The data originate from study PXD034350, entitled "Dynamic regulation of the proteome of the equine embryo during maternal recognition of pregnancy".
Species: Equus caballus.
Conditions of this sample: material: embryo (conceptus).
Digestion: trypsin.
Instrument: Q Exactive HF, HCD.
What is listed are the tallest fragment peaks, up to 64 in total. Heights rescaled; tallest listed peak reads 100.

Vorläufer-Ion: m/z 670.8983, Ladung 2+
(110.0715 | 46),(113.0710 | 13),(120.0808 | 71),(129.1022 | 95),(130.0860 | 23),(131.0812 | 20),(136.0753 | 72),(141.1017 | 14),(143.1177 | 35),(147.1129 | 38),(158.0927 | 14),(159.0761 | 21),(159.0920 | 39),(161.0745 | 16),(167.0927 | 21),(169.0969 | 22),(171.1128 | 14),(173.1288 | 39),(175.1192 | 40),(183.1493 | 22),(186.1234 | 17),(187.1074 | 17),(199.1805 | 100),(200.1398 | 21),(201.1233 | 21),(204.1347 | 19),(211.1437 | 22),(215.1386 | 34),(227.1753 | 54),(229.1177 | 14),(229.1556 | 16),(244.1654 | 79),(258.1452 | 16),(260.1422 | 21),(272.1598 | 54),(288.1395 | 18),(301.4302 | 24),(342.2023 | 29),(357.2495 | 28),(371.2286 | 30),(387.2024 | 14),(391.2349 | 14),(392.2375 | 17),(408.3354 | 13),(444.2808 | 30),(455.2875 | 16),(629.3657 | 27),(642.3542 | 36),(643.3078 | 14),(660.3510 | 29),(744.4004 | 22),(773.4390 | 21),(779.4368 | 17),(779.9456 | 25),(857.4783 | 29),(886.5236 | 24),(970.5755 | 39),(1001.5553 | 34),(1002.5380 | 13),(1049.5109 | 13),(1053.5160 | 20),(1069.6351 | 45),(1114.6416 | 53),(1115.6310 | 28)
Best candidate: (cam)-TLVLLDNLNLR [75%]; else none of these [25%]
What each peak is: a1 at 131.0812; y1-NH3 at 158.0927; b1 at 159.0761; y1 at 175.1192; a2 at 244.1654; b2 at 272.1598; LLD internal at 342.2023; b3 at 371.2286; y5 at 629.3657; y6 at 744.4004; y7 at 857.4783; y8 at 970.5755; y9 at 1069.6351